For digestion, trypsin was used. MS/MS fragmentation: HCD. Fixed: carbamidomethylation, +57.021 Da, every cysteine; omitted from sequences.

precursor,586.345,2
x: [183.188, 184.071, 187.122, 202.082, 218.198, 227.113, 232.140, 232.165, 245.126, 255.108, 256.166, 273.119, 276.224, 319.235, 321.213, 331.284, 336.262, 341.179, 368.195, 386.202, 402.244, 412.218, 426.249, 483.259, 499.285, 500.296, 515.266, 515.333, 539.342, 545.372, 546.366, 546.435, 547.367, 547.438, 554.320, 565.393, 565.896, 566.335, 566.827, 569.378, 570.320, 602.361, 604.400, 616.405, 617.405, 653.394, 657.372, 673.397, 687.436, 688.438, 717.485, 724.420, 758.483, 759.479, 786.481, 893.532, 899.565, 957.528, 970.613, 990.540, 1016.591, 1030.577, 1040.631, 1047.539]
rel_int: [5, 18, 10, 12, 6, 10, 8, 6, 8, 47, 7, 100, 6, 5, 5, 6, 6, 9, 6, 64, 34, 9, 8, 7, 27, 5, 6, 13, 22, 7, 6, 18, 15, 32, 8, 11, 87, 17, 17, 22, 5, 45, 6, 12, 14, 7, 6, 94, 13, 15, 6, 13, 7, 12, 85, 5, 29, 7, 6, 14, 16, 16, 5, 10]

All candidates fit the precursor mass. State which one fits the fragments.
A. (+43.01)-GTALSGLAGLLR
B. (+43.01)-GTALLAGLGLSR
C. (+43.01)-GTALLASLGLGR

C; (+43.01)-GTALLASLGLGR. Counting the matched b and y ions gives 6 for A, 10 for B and 12 for C.

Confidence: secure
Ion assignments:
184.071  b2-H2O+
202.082  b2+
232.140  y2+
245.126  a3+
255.108  b3-H2O+
273.119  b3+
368.195  b4-H2O+
386.202  b4+
402.244  y4+
499.285  b5+
515.333  y5+
570.320  b6+
602.361  y6+
673.397  y7+
786.481  y8+
899.565  y9+